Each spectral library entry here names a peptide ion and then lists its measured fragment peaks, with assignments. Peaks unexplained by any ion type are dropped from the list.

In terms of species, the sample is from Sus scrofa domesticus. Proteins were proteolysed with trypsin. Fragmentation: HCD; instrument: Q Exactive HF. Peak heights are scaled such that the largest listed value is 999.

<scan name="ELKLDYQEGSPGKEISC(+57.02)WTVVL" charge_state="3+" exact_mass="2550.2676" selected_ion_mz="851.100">
<m_z>199.145 201.124 215.139 231.171 248.070 283.177 466.300 484.314 525.309 581.330 599.342 612.337 744.395 762.408 844.437 872.448 879.437 890.467 959.454 967.964 968.465 1019.511 1059.488 1076.531 1102.523 1111.524 1145.552 1163.559</m_z>
<i>171 256 316 999 230 224 215 292 274 316 350 214 267 230 183 274 187 252 307 192 335 317 312 180 568 232 444 749</i>
<ann>"internal-VV" "internal-IS" "a2+" "y2+" "internal-SC(+57.02)" "internal-PGK" "b4-H2O+" "b4+" "internal-PGKEI" "b5-H2O+" "b5+" "internal-PGKEIS" "b6-H2O+" "b6+" "b15++" "b7-H2O+" "b16-NH3++" "b7+" "b17-NH3++" "b17++" "y17-NH3++" "b8+" "b9-NH3+" "b9+" "b19-H2O++" "b19++" "b10-H2O+" "b10+"</ann>
</scan>
Confidence: 99%

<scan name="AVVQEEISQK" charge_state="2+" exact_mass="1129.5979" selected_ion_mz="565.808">
<m_z>84.045 84.081 86.097 101.071 102.056 129.103 130.087 143.118 147.113 171.113 228.135 241.082 258.108 258.146 259.092 270.182 275.172 362.203 387.151 422.213 431.218 472.245 475.288 486.220 586.320 604.330 715.367 733.371 843.416 844.407 861.432 960.498</m_z>
<i>98 197 350 132 68 338 76 999 80 775 245 56 44 70 31 62 52 281 52 144 43 26 131 58 43 112 30 364 57 198 250 260</i>
<ann>"imm(E-H2O)" "imm(K-NH3)" "imm(L/I)" "imm(Q)" "imm(E)" "y1-H2O+" "y1-NH3+" "a2+" "y1+" "b2+" "internal-VQ" "internal-EE-H2O" "internal-QE" "y2-NH3+" "internal-EE" "b3+" "y2+" "y3+" "internal-QEE" "y7-H2O++" "y7++" "y8-NH3++" "y4+" "internal-VQEE" "y5-H2O+" "y5+" "y6-H2O+" "y6+" "y7-H2O+" "y7-NH3+" "y7+" "y8+"</ann>
</scan>
Confidence: 99%

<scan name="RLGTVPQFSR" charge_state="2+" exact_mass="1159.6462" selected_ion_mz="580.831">
<m_z>84.045 86.097 101.071 112.087 120.081 157.108 158.093 173.129 175.119 201.123 226.118 245.125 392.194 428.263 499.333 510.306 527.333 571.824 572.319 617.301 634.333 752.444 891.477 958.546 986.536 1004.547</m_z>
<i>212 787 143 175 723 190 161 68 656 89 176 142 94 61 130 91 291 265 999 139 200 137 207 87 86 217</i>
<ann>"imm(Q-NH3)" "imm(L/I)" "imm(Q)" "imm(R-NH3)" "imm(F)" "y1-H2O+" "y1-NH3+" "internal-TV-CO" "y1+" "internal-TV" "internal-PQ" "y2-NH3+" "y3-NH3+" "b4+" "a5+" "b5-NH3+" "b5+" "prec-H2O++" "prec-NH3++" "y5-NH3+" "y5+" "b7+" "y8+" "a9+" "b9+" "y9+"</ann>
</scan>
Confidence: 99%

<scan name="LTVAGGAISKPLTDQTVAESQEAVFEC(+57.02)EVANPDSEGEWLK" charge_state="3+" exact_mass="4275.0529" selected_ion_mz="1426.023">
<m_z>296.197 345.141 389.149 416.178 446.276 552.315 570.324 615.225 632.340 665.397 683.413 761.382 768.427 768.920 848.413 898.537 961.533 963.425 1042.487 1060.493 1157.523 1174.531 1245.574 1324.758 1344.648 1452.787 1473.692 1633.728 1652.936 1723.968 1762.760 1852.978 1909.831 2008.919</m_z>
<i>75 65 59 49 162 134 87 70 216 100 82 65 53 56 270 64 86 66 90 999 54 452 446 62 138 97 98 181 138 74 126 88 227 60</i>
<ann>"b3-H2O+" "internal-TDQ" "internal-C(+57.02)EV" "internal-AESQ" "y3+" "b7-H2O+" "b7+" "internal-PDSEGE" "y5+" "b8-H2O+" "b8+" "y6+" "b16-H2O++" "b16-NH3++" "y7+" "b10+" "b20-H2O++" "y8+" "y9-H2O+" "y9+" "y10-NH3+" "y10+" "y11+" "b14+" "y12+" "b15+" "y13+" "y14+" "b17+" "b18+" "y15+" "b19+" "y16+" "y17+"</ann>
</scan>
Confidence: 99%